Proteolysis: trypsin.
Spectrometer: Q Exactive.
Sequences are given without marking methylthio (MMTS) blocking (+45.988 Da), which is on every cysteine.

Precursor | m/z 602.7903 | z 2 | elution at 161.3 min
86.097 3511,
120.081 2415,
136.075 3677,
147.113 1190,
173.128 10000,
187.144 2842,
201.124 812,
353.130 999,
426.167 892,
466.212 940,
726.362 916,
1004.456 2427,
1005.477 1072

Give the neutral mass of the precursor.
First m/z − 1.00728, then × 2: 1203.566 Da.

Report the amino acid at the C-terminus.
K, lysine.

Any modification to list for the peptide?
No, none.

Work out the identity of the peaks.
mz,ion
147.113,y1+ +K
353.130,y3+ +GC
466.212,y4+ +L
726.362,y6+ +FI
1004.456,y8+ +YD
201.124,b2+ +SI
173.128,a2+
426.167,int(YDF)
86.097,Imm-L/I
120.081,Imm-F
136.075,Imm-Y

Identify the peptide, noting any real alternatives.
SIYDFILGCK (confident, 99%)